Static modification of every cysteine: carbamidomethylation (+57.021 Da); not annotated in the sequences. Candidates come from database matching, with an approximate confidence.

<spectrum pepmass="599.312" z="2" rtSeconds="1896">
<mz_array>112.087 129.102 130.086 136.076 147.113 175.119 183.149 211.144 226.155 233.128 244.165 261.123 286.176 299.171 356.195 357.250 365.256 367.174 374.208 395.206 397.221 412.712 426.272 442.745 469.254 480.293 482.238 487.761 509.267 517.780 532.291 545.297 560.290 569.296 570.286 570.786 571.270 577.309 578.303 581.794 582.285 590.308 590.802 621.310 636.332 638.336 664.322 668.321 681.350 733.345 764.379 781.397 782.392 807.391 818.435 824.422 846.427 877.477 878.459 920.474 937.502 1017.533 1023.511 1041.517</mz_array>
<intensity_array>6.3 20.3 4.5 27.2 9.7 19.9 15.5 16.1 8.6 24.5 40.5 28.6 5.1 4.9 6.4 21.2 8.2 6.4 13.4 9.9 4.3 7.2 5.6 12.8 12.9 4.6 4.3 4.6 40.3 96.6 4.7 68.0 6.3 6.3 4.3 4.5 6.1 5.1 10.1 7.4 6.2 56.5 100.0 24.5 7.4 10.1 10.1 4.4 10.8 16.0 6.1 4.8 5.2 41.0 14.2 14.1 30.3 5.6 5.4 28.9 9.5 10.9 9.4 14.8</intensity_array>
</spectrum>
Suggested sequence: YPLWSRYGR, 0.99
Molecular formula: C57H80N16O13
Calculated mass: 1196.6091 Da
Intensity explained: 61%
Bond coverage: 6 of 8
Neutral mass: 1196.609 Da
Order not shown by the fragments: S5-R6, Y7-G8
Labelled peaks: 175.119: y1, 395.206: y3, 638.336: y5, 824.422: y6, 412.712: y6 2+, 937.502: y7, 469.254: y7 2+, 517.780: y8 2+, 261.123: b2, 374.208: b3, 560.290: b4, 1023.511: b8, 621.310: y5-NH3, 807.391: y6-NH3, 920.474: y7-NH3, 1017.533: y8-NH3, 509.267: y8-NH3 2+, 356.195: b3-H2O, 233.128: a2, 532.291: a4, 590.308: prec-H2O 2+, 590.802: prec-NH3 2+, 183.149: int PL-CO, 211.144: int PL, 397.221: int PLW, 112.087: immonium R-NH3, 136.076: immonium Y

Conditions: MS/MS fragmentation: HCD. Material: synthetic peptides.